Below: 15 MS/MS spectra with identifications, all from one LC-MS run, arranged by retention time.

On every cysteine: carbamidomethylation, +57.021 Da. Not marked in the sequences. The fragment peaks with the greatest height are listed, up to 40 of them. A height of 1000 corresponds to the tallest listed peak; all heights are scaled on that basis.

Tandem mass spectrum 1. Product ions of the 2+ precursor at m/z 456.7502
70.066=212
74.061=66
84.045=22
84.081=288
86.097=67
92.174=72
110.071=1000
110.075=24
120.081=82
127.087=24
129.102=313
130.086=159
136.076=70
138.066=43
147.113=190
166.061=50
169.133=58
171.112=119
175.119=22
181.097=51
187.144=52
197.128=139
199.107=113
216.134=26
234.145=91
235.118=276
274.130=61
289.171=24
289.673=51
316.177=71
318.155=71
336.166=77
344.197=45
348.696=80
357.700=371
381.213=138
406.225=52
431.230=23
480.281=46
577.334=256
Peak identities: 147.113 is y(1); 234.145 is y(2); 381.213 is y(3); 480.281 is y(4); 577.334 is y(5); 289.171 is y(5) 2+; 357.700 is y(6) 2+; 406.225 is y(7) 2+; 199.107 is b(2); 336.166 is b(3); 129.102 is y(1)-H2O; 130.086 is y(1)-NH3; 216.134 is y(2)-H2O; 348.696 is y(6)-H2O 2+; 181.097 is b(2)-H2O; 318.155 is b(3)-H2O; 74.061 is a(1); 171.112 is a(2); 169.133 is PV-CO internal; 197.128 is PV internal; 235.118 is PH internal; 344.197 is PVF internal; 431.230 is PVFS internal; 70.066 is imm(P); 84.081 is imm(K-NH3); 110.071 is imm(H); 120.081 is imm(F)
Match: TPHPVFSK
Assignment confidence: almost certain
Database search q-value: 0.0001

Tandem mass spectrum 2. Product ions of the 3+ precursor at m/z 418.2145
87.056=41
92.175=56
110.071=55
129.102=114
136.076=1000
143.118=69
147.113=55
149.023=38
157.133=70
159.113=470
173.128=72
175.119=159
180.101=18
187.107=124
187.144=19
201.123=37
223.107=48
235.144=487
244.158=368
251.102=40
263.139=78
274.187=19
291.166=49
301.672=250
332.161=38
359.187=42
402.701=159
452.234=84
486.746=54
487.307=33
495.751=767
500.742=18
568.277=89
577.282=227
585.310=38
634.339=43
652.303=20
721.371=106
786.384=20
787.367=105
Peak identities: 175.119 is y(1); 274.187 is y(2); 487.307 is y(4); 244.158 is y(4) 2+; 301.672 is y(5) 2+; 359.187 is y(6) 2+; 402.701 is y(7) 2+; 452.234 is y(8) 2+; 495.751 is y(9) 2+; 577.282 is y(10) 2+; 263.139 is b(2); 585.310 is y(5)-NH3; 786.384 is y(7)-H2O; 787.367 is y(7)-NH3; 486.746 is y(9)-H2O 2+; 568.277 is y(10)-H2O 2+; 332.161 is b(3)-H2O; 235.144 is a(2); 159.113 is SV-CO internal; 187.107 is SV internal; 223.107 is YS-CO internal; 251.102 is YS internal; 136.076 is imm(Y)
Match: VYSVSDDGRVR
Assignment confidence: almost certain
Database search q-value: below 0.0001

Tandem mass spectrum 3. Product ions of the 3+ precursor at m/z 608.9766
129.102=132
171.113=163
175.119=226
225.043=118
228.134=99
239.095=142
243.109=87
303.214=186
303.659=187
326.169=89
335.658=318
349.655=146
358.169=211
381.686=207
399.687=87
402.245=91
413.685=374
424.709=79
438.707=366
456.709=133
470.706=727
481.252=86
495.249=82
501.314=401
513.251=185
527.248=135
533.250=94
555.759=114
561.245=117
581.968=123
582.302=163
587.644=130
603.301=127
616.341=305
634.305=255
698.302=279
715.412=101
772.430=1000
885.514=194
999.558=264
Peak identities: 175.119 is y(1); 402.245 is y(3); 501.314 is y(4); 616.341 is y(5); 715.412 is y(6); 772.430 is y(7); 885.514 is y(8); 999.558 is y(9); 561.245 is b(5); 698.302 is b(6); 349.655 is b(6) 2+; 413.685 is b(7) 2+; 470.706 is b(8) 2+; 527.248 is b(9) 2+; 555.759 is b(10) 2+; 634.305 is b(6)-CH4SO; 533.250 is a(5); 587.644 is prec-CH4SO 3+; 603.301 is prec-NH3 3+; 171.113 is IG internal; 228.134 is NI internal; 243.109 is QN internal
Match: GREM[Oxidation]AHQNIGVDVLNR
Assignment confidence: almost certain
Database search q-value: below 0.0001

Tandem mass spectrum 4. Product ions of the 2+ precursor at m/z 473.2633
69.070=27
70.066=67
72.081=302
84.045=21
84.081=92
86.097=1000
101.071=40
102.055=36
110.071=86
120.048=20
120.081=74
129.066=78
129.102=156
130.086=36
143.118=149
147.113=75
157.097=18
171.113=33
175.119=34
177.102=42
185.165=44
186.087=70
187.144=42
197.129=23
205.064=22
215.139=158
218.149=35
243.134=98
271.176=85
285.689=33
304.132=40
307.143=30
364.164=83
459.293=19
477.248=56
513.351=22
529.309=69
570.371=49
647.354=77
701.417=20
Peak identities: 147.113 is y(1); 307.143 is y(2); 364.164 is y(3); 477.248 is y(4); 647.354 is y(6); 129.066 is b(2); 186.087 is b(3); 129.102 is y(1)-H2O; 130.086 is y(1)-NH3; 101.071 is a(2); 143.118 is GI-CO internal; 171.113 is GI internal; 84.081 is imm(K-NH3); 86.097 is imm(L/I)
Match: AGGIGIIGCK
Assignment confidence: almost certain
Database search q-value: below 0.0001

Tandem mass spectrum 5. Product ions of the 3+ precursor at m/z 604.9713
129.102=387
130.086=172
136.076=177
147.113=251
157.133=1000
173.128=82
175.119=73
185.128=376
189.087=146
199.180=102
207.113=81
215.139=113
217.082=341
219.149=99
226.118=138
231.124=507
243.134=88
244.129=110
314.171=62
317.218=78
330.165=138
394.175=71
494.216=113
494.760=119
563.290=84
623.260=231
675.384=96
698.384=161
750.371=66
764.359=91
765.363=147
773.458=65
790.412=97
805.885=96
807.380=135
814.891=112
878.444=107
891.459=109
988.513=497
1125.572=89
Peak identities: 147.113 is y(1); 317.218 is y(3); 675.384 is y(6); 790.412 is y(7); 891.459 is y(8); 988.513 is y(9); 494.760 is y(9) 2+; 1125.572 is y(10); 563.290 is y(10) 2+; 750.371 is y(13) 2+; 814.891 is y(14) 2+; 185.128 is b(2); 314.171 is b(3); 129.102 is y(1)-H2O; 130.086 is y(1)-NH3; 805.885 is y(14)-H2O 2+; 807.380 is b(7)-H2O; 157.133 is a(2); 189.087 is TD-CO internal; 215.139 is LE-CO internal; 217.082 is TD internal; 243.134 is LE internal; 244.129 is DK internal
Match: ALEMDKHPTDMLNGIK
Assignment confidence: almost certain
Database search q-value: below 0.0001

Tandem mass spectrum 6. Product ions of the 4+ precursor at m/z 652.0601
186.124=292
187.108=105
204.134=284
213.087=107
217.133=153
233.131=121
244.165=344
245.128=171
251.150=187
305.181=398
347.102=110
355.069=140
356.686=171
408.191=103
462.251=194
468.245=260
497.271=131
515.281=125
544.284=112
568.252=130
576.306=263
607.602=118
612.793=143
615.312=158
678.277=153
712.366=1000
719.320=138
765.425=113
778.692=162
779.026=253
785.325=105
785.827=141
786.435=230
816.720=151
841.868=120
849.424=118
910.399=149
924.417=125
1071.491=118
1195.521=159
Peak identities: 204.134 is y(2); 305.181 is y(3); 468.245 is y(4); 615.312 is y(5); 712.366 is y(6); 356.686 is y(6) 2+; 849.424 is y(7); 1195.521 is y(10); 678.277 is y(11) 2+; 785.325 is y(13) 2+; 841.868 is y(14) 2+; 910.399 is y(15) 2+; 778.692 is y(20) 3+; 786.435 is b(8); 462.251 is b(9) 2+; 576.306 is b(11) 2+; 186.124 is y(2)-H2O; 187.108 is y(2)-NH3; 244.165 is a(3); 217.133 is PF-CO internal; 245.128 is PF internal; 251.150 is IH internal; 347.102 is CGE internal; 408.191 is PFY internal; 779.026 is y(20) 3+ iso1; 785.827 is y(13) 2+ iso1
Match: SALGKDTIHLDVCGECHPFYTGK
Assignment confidence: almost certain
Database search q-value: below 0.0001

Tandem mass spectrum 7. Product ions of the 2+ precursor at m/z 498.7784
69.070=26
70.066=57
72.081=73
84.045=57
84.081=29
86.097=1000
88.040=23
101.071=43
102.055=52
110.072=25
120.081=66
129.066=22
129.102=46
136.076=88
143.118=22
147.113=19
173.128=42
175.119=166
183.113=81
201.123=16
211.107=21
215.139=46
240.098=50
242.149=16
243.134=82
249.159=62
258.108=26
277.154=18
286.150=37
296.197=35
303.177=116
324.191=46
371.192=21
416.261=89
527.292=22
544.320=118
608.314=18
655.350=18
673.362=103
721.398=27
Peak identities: 175.119 is y(1); 303.177 is y(2); 416.261 is y(3); 544.320 is y(4); 673.362 is y(5); 211.107 is b(2); 324.191 is b(3); 286.150 is y(2)-NH3; 527.292 is y(4)-NH3; 655.350 is y(5)-H2O; 84.045 is a(1); 183.113 is a(2); 296.197 is a(3); 215.139 is IE-CO internal; 240.098 is EQ-H2O internal; 242.149 is QI internal; 243.134 is IE internal; 258.108 is EQ internal; 371.192 is IEQ internal; 72.081 is imm(V); 86.097 is imm(L/I); 101.071 is imm(Q); 102.055 is imm(E)
Match: [Gln->pyro-Glu]-QVIEQIQR
Assignment confidence: almost certain
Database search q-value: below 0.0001

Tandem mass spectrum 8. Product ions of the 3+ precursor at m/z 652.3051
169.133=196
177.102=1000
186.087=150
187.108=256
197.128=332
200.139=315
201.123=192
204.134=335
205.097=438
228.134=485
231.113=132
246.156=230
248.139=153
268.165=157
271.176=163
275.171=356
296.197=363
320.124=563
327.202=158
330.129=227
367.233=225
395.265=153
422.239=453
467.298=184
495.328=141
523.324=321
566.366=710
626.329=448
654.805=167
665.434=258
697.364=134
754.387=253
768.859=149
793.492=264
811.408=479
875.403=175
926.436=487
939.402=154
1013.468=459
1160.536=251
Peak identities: 246.156 is y(2); 939.402 is y(7); 654.805 is y(11) 2+; 768.859 is y(13) 2+; 205.097 is b(2); 320.124 is b(3); 875.403 is y(7)-CH4SO; 177.102 is a(2); 330.129 is DVD internal
Match: GFDVDIANALCKEM[Oxidation]EAR
Assignment confidence: highly likely
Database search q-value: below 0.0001

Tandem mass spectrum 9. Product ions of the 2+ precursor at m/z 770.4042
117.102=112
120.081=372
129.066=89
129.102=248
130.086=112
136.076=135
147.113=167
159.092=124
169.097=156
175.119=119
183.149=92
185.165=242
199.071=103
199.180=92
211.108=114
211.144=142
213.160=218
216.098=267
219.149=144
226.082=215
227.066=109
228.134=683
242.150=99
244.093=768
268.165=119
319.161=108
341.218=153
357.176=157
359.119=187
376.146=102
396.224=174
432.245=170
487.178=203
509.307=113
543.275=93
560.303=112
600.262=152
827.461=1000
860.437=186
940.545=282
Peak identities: 147.113 is y(1); 319.161 is y(3); 432.245 is y(4); 560.303 is y(5); 827.461 is y(8); 940.545 is y(9); 244.093 is b(2); 359.119 is b(3); 487.178 is b(4); 600.262 is b(5); 129.102 is y(1)-H2O; 130.086 is y(1)-NH3; 543.275 is y(5)-NH3; 226.082 is b(2)-H2O; 227.066 is b(2)-NH3; 216.098 is a(2); 169.097 is PA internal; 183.149 is LP-CO internal; 211.144 is LP internal; 228.134 is VQ internal; 242.150 is QL internal; 268.165 is PAV internal; 341.218 is VQL internal; 357.176 is DQL internal; 396.224 is PAVQ internal; 509.307 is PAVQL internal
Match: NEDQLLPAVQLGDK
Assignment confidence: almost certain
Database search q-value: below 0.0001

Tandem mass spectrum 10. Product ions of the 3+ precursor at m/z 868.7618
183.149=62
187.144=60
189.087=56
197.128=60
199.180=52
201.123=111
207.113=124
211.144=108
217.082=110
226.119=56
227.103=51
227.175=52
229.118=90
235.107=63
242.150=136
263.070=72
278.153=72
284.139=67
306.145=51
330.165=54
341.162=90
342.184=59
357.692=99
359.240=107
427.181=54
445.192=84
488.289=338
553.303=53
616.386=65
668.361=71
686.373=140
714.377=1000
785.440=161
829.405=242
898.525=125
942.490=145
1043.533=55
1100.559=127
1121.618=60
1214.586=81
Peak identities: 359.240 is y(3); 714.377 is y(6); 357.692 is y(6) 2+; 829.405 is y(7); 942.490 is y(8); 1043.533 is y(9); 1100.559 is y(10); 217.082 is b(2); 330.165 is b(3); 445.192 is b(4); 686.373 is b(6); 785.440 is b(7); 898.525 is b(8); 427.181 is b(4)-H2O; 668.361 is b(6)-H2O; 189.087 is a(2); 201.123 is DL-CO internal; 227.103 is PE internal; 229.118 is DL internal; 263.070 is DM[Oxidation] internal
Match: TDLDKLVIDM[Oxidation]ETNGTLDPEEAIR
Assignment confidence: almost certain
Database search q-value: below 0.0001

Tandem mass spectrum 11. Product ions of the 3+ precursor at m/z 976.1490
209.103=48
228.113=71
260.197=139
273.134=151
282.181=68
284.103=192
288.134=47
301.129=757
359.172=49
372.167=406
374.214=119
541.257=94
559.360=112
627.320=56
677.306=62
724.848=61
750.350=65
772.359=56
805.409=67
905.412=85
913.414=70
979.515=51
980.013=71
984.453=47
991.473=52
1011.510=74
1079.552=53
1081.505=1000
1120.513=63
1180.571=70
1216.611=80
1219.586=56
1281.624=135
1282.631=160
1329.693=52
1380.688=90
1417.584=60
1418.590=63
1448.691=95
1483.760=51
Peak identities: 260.197 is y(2); 559.360 is y(4); 1079.552 is y(8); 1216.611 is y(9); 1329.693 is y(10); 1011.510 is y(16) 2+; 301.129 is b(2); 372.167 is b(3); 677.306 is b(6); 905.412 is b(8); 979.515 is y(16)-CH4SO 2+; 984.453 is b(9)-H2O; 273.134 is a(2); 980.013 is y(16)-CH4SO 2+ iso1
Match: YHAFSAIDPSFTM[Oxidation]ILHNQYDWIIK
Assignment confidence: highly likely
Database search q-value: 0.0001

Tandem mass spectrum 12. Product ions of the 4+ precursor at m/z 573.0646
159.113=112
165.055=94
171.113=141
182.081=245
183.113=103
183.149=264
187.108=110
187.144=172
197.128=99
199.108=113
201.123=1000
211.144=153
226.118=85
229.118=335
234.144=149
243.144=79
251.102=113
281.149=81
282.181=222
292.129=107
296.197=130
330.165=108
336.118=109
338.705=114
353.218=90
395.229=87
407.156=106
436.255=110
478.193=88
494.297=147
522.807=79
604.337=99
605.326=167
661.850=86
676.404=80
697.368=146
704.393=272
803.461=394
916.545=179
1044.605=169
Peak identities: 234.144 is y(2); 605.326 is y(5); 704.393 is y(6); 803.461 is y(7); 916.545 is y(8); 494.297 is y(9) 2+; 1044.605 is y(10); 522.807 is y(10) 2+; 604.337 is y(11) 2+; 661.850 is y(12) 2+; 697.368 is y(13) 2+; 229.118 is b(2); 330.165 is b(3); 201.123 is a(2); 171.113 is TP-CO internal; 183.149 is PI-CO internal; 199.108 is TP internal; 211.144 is PI internal; 243.144 is NK internal; 282.181 is PIA internal; 292.129 is YGA internal; 336.118 is DYG internal; 353.218 is PIAA internal; 407.156 is ADYG internal
Match: DLTPIAATIADYGAIVVNKESK
Assignment confidence: almost certain
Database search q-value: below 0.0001

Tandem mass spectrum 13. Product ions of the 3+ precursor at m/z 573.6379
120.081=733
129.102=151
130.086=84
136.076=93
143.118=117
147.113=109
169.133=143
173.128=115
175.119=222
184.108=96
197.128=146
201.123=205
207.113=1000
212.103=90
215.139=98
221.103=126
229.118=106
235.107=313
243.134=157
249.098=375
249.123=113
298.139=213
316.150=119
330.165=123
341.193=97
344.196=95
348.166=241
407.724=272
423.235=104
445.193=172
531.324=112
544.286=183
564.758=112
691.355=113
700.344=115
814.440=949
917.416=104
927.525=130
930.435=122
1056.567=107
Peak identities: 175.119 is y(1); 531.324 is y(4); 814.440 is y(7); 407.724 is y(7) 2+; 927.525 is y(8); 1056.567 is y(9); 235.107 is b(2); 207.113 is a(2); 173.128 is SL-CO internal; 201.123 is SL internal; 215.139 is LE-CO internal; 229.118 is ID internal; 243.134 is LE internal; 298.139 is IDS-H2O internal; 316.150 is IDS internal; 330.165 is SLE internal; 445.193 is DSLE internal; 120.081 is imm(F)
Match: SFIDSLEIPADEKVR
Assignment confidence: highly likely
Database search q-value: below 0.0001

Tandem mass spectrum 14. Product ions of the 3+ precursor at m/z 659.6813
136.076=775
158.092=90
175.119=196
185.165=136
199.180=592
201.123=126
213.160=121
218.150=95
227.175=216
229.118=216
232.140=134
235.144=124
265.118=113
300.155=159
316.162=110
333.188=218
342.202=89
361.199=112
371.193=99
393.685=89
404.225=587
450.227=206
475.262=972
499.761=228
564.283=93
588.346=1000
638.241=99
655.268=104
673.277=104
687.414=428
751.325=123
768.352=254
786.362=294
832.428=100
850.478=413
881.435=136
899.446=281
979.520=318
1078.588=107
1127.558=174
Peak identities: 175.119 is y(1); 232.140 is y(2); 333.188 is y(3); 404.225 is y(4); 475.262 is y(5); 588.346 is y(6); 687.414 is y(7); 850.478 is y(8); 979.520 is y(9); 1078.588 is y(10); 673.277 is b(6); 786.362 is b(7); 899.446 is b(8); 1127.558 is b(10); 316.162 is y(3)-NH3; 655.268 is b(6)-H2O; 768.352 is b(7)-H2O; 881.435 is b(8)-H2O; 158.092 is a(2); 185.165 is LV-CO internal; 199.180 is IL-CO internal; 201.123 is VE-CO internal; 213.160 is LV internal; 227.175 is IL internal; 229.118 is VE internal; 342.202 is LVE internal; 136.076 is imm(Y)
Match: QGEQETILVEYVLAATGR
Assignment confidence: almost certain
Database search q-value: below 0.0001

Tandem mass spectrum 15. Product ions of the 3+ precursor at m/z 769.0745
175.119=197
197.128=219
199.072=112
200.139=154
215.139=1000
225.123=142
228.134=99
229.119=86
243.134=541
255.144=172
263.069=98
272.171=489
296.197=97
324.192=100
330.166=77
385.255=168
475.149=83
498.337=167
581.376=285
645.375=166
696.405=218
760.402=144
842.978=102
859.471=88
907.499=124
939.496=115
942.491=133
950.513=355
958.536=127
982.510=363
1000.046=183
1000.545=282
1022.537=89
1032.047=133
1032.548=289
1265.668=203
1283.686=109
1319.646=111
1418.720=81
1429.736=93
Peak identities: 175.119 is y(1); 272.171 is y(2); 385.255 is y(3); 498.337 is y(4); 645.375 is y(5); 760.402 is y(6); 859.471 is y(7); 1022.537 is y(8); 982.510 is y(16) 2+; 1032.047 is y(17) 2+; 243.134 is b(2); 1283.686 is b(11); 255.144 is y(2)-NH3; 581.376 is y(5)-CH4SO; 696.405 is y(6)-CH4SO; 958.536 is y(8)-CH4SO; 950.513 is y(16)-CH4SO 2+; 1000.046 is y(17)-CH4SO 2+; 225.123 is b(2)-H2O; 324.192 is b(3)-H2O; 1265.668 is b(11)-H2O; 215.139 is a(2); 229.119 is LD internal; 263.069 is DM[Oxidation] internal; 330.166 is SEL internal; 1000.545 is y(17)-CH4SO 2+ iso1; 1032.548 is y(17) 2+ iso1
Match: ELVSELLRLDDYVDM[Oxidation]IIPR
Assignment confidence: almost certain
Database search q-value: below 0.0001

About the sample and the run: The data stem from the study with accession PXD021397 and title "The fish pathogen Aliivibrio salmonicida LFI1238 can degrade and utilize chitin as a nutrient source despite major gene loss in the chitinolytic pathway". Species sampled: Aliivibrio salmonicida LFI1238. The sample: strain: LFI1238; medium: minimal medium with 1% beta-chitin as sole carbon source; time: mid-exponential phase. The enzyme used for digestion was trypsin. Recorded with HCD fragmentation (instrument: Q Exactive).